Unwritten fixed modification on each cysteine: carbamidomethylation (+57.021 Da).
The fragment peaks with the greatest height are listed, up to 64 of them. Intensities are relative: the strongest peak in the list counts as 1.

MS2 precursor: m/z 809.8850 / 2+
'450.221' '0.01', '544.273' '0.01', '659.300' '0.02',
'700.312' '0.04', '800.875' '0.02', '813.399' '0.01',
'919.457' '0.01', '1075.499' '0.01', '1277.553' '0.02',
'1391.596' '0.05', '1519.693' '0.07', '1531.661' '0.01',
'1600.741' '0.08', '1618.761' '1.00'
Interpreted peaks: y4 (450.22) | y6 (700.31) | y7 (813.40) | y9 (1075.50) | y11 (1277.55) | y12 (1391.60) | y13 (1519.69) | b5 (544.27) | b6 (659.30) | b8 (919.46) | p-H2O(2+) (800.88) | p (1618.76)
Call: VKNSDDFISYSESK (0.99)
PTMs: none
Calculated monoisotopic mass: 1617.7522 Da
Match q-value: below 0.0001
From protein: T9SS C-terminal target domain-containing protein (D1632_11810, A0A3M7L6U2)
Protein's organism: Chryseobacterium nematophagum
Precursor neutral mass: 1617.755 Da
Order not fixed by the main ion series: S4-D5, S9-Y10, S11-K14

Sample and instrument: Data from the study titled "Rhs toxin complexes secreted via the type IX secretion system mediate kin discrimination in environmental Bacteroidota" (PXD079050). In terms of species, the sample is from Chryseobacterium nematophagum. Overnight culture supernatants were filtered and proteins precipitated with TCA, then digested with trypsin by FASP. Peptides were run by nanoLC on a C18 Aurora column coupled to a timsTOF HT in DDA-PASEF mode. The sample: material: culture supernatant (secreted proteins); genotype: wild type; time: overnight culture; extract: TCA precipitation. Digestion: trypsin. Instrument | timsTOF HT.